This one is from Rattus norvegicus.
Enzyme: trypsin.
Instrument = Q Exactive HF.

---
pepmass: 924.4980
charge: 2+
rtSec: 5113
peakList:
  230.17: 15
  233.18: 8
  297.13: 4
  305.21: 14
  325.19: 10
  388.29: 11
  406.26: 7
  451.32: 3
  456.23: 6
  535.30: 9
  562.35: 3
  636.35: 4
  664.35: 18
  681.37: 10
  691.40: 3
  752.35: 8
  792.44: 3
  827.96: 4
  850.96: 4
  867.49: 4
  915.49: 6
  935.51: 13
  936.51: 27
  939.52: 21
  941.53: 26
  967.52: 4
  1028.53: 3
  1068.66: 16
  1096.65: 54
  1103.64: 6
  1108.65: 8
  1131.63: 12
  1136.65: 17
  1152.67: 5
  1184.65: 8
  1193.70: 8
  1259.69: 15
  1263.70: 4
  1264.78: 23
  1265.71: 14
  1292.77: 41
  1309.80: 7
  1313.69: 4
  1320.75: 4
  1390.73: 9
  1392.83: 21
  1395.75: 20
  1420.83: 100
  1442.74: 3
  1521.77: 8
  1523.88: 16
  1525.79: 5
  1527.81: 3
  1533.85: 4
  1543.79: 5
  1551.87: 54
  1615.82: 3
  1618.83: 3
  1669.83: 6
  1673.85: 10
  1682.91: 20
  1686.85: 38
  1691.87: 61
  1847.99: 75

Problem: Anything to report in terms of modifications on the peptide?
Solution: Yes, this peptide has a TMTpro tag on the N-terminus and a TMTpro tag on K4.

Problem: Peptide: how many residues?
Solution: 10 residues long.

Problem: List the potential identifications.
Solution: {"[+304.2071]-TEEK[+304.2071]PVQMMF": 0.99}

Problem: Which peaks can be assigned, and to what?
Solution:
| m/z | ion |
|---|---|
| 297.13 | y2+ +MF |
| 752.35 | y6+ |
| 1184.65 | y7+ +K[+304.2071] |
| 1313.69 | y8+ +E |
| 1442.74 | y9+ +E |
| 406.26 | b1+ +[+304.2071]-T |
| 535.30 | b2+ +E |
| 664.35 | b3+ +E |
| 1096.65 | b4+ +K[+304.2071] |
| 1193.70 | b5+ +P |
| 1292.77 | b6+ +V |
| 1420.83 | b7+ +Q |
| 1551.87 | b8+ +M |
| 1682.91 | b9+ +M |
| 1533.85 | b8-H2O+ |
| 636.35 | a3+ |
| 1068.66 | a4+ |
| 1264.78 | a6+ |
| 1392.83 | a7+ |
| 1523.88 | a8+ |
| 915.49 | p-H2O++ |
| 1847.99 | p+ |
| 325.19 | internal PVQ |
| 456.23 | internal PVQM |
| 691.40 | internal EEK[+304.2071] |
| 305.21 | tag ion |

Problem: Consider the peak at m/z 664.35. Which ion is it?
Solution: You are looking at b3+ at m/z 664.35, which corresponds to the first 3 residues (TEE), charge 1+.

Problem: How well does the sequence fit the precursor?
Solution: The deviation from the calculated m/z of 924.4982 is -0.2 ppm.

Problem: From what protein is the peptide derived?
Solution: Serpin B6 (Serpinb6a, A0ABK0LM84), residues 258 to 267.